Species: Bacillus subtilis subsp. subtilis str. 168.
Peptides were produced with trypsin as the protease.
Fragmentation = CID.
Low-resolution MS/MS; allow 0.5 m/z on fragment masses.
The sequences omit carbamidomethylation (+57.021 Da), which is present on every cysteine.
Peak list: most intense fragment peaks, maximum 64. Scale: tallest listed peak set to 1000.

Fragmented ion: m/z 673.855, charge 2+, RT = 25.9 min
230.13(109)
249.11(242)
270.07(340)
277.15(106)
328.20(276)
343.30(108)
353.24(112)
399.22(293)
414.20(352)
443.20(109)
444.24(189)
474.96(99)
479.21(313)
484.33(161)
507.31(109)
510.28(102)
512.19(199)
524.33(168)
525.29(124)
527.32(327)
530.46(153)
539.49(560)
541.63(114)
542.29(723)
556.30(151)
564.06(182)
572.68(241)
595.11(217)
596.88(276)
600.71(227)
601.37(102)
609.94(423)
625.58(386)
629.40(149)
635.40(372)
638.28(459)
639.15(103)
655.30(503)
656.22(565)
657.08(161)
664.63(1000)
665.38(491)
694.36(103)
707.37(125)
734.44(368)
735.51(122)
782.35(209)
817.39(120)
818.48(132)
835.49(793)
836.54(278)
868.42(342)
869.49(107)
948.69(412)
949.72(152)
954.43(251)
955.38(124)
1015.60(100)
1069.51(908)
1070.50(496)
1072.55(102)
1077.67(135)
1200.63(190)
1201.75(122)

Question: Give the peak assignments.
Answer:
270.07,b3
399.22,b4
474.96,y8^2+
479.21,y4
484.33,a5
512.19,b5
539.49,y9^2+
596.88,y10^2+
625.58,y11^2+
635.40,y5
664.63,precursor-18^2+
694.36,b7-18
734.44,y6
735.51,y6 13C
818.48,y7-17
835.49,y7
836.54,y7 13C
868.42,b8
869.49,b8 13C
948.69,y8
949.72,y8 13C
1015.60,b9
1072.55,b10
1077.67,y9
1200.63,b11
1201.75,b11 13C

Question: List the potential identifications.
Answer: PGDELTVRFGQK, firm, 99%

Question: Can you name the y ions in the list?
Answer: y4, y5, y6, y7, y8, y9, y10 and y11.